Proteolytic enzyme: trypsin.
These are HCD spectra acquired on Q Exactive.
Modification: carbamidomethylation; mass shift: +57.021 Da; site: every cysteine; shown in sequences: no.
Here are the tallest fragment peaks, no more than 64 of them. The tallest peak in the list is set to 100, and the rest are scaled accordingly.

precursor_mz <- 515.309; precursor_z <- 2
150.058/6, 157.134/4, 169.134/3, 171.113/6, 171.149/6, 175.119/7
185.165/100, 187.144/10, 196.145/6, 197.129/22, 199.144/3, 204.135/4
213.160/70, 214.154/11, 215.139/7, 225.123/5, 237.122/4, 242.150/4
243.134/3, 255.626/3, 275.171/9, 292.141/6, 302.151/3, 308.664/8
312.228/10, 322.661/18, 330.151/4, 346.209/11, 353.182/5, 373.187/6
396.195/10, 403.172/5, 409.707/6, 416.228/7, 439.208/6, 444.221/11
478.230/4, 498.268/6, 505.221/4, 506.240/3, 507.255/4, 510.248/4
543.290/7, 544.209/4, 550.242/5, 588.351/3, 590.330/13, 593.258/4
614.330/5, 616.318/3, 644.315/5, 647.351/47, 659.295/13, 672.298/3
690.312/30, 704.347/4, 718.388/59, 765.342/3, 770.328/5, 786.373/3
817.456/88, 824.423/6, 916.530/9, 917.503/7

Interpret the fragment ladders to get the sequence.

The uncharged mass of the precursor at m/z 515.309 (2+) is 1028.603 Da.

The y series is read from the C-terminus and starts from water plus a proton (19.018):
y2 204.135: +185.117 = perhaps G + K (order unknown)
y3 275.171: +71.036 = A
y4 346.209: +71.038 = A
y6 590.330: +244.121 = perhaps F + P, or L/I + M (order unknown)
y7 647.351: +57.021 = G
y8 718.388: +71.037 = A
y9 817.456: +99.068 = V
y10 916.530: +99.074 = V
Last y ion to MH+: 113.08 = L/I

Beginning at a proton (1.007), read the b ions from the N-terminus:
b2 213.160: +212.153 = perhaps L/I + V (order unknown)
b3 312.228: +99.068 = V

Together the steps give LVVAG{244.121}AA{185.117}, with each open stretch written as its mass. Read L as L or I.

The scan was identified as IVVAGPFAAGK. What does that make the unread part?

PF weighs 244.121, for the gap of 244.121.
GK weighs 185.116, for the gap of 185.117.
The peptide's calculated mass is 1028.602 Da.

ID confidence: secure, 99%
What each peak is:
- 204.135: y2
- 275.171: y3
- 346.209: y4
- 590.330: y6
- 647.351: y7
- 718.388: y8
- 817.456: y9
- 916.530: y10
- 213.160: b2
- 312.228: b3
- 185.165: a2
- 171.113: int. VA
- 171.149: int. VV-CO
- 199.144: int. VV
- 302.151: int. GPF
- 373.187: int. AGPF
- 444.221: int. PFAAG